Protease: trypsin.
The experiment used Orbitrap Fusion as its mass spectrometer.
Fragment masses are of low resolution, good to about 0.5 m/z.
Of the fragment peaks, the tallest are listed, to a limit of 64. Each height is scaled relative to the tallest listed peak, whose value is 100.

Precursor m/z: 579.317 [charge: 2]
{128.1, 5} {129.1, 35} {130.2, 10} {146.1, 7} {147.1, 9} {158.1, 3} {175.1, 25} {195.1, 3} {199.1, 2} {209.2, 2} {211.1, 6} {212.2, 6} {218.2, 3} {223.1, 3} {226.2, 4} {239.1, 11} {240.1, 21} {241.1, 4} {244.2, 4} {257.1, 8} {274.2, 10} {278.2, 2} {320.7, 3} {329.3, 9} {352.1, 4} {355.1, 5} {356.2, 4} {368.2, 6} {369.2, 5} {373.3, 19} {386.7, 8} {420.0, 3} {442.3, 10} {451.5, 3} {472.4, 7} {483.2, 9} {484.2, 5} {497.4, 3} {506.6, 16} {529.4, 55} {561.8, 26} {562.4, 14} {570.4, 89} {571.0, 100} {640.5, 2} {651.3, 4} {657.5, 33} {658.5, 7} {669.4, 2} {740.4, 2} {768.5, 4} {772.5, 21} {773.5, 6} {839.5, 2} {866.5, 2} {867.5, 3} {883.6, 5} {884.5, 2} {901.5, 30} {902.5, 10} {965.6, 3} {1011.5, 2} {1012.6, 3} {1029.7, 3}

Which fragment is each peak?
175.1 -> y1 +R, 274.2 -> y2 +V, 373.3 -> y3 +V, 472.4 -> y4 +V, 529.4 -> y5 +G, 657.5 -> y6 +K, 329.3 -> y6^2, 772.5 -> y7 +D, 386.7 -> y7^2, 901.5 -> y8 +E, 1029.7 -> y9 +Q, 257.1 -> b2 +QQ, 158.1 -> y1-NH3, 640.5 -> y6-NH3, 883.6 -> y8-H2O, 442.3 -> y8-H2O^2, 1012.6 -> y9-NH3, 506.6 -> y9-H2O^2, 239.1 -> b2-H2O, 240.1 -> b2-NH3, 368.2 -> b3-H2O, 483.2 -> b4-H2O, 768.5 -> b7-NH3, 866.5 -> b8-H2O, 867.5 -> b8-NH3, 965.6 -> b9-H2O, 570.4 -> parent-H2O^2, 658.5 -> y6 13C, 773.5 -> y7 13C, 902.5 -> y8 13C

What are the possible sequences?
QQEDKGVVVR (prob. 0.99)